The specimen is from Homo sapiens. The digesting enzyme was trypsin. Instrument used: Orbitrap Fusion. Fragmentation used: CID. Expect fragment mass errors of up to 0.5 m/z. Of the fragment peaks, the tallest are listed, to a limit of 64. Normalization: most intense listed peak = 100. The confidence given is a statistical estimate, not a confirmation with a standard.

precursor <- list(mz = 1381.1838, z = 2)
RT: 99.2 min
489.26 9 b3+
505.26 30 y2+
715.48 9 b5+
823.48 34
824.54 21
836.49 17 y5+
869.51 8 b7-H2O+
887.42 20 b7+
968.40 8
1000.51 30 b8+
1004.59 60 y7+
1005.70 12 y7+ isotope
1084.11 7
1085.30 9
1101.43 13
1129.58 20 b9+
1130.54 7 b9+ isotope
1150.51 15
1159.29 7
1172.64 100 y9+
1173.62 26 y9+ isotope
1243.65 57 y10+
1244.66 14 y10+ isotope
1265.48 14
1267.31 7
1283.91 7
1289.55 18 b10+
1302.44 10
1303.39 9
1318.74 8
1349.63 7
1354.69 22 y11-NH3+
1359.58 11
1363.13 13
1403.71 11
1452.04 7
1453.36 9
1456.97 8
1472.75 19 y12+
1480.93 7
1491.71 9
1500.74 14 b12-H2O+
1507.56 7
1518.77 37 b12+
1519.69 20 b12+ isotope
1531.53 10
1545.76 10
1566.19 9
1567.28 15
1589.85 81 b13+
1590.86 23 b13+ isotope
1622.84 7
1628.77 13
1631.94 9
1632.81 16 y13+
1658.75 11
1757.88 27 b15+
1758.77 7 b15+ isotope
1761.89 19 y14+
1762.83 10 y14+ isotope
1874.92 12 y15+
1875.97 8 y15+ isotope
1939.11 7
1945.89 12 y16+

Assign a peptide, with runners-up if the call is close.
[TMT6plex]-STAPETAIEC[Carbamidomethyl]TQAPAPASEDEK[TMT6plex]
Chance of being right: 0.99

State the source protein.
Chromodomain-helicase-DNA-binding protein 4 (CHD4, Q14839), residues 1585 to 1606.